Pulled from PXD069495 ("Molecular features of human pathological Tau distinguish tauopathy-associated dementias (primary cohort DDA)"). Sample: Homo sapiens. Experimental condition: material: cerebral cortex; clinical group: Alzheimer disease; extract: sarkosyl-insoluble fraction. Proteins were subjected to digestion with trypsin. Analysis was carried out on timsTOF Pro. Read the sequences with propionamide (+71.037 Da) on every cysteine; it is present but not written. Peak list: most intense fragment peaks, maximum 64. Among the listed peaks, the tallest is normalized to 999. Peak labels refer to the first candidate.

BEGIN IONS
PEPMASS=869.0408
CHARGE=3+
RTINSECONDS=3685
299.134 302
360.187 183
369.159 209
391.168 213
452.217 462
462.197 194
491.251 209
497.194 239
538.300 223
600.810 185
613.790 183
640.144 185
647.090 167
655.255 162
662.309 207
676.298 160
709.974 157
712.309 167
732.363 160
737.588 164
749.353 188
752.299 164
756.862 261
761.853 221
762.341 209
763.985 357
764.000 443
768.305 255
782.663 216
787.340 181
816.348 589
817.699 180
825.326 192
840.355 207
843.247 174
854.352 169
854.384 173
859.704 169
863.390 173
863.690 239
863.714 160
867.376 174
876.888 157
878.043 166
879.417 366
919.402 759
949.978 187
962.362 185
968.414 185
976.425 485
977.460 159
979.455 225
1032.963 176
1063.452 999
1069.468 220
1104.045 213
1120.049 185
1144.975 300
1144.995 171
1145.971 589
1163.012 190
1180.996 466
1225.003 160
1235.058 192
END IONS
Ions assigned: 538.30 (y4) | 761.85 (y12 2+) | 919.40 (y15 2+) | 976.43 (y16 2+) | 1063.45 (y17 2+) | 1144.98 (y18 2+) | 787.34 (y19 3+) | 816.35 (y20 3+) | 768.31 (b7) | 299.13 (b4-H2O) | 462.20 (b5-H2O)
Top hit: SASAYCNPSMQAEMHMEQSLYR
Probability correct: 90%
Could also be: none close
PTMs: only the fixed ones
Molecular formula: C107H165N31O37S4
Theoretical neutral mass: 2604.0865 Da
Error: +5.4 ppm
Matched intensity: 28%
Bonds covered: 8 of 21
Source protein: Sickle tail protein homolog (KIAA1217, Q5T5P2)
Position in protein: 431-452
Organism: Homo sapiens
Neutral mass: 2604.101 Da
Order not fixed by the main ion series: S1-A2, P8-M10, Q11-Q18, S19-R22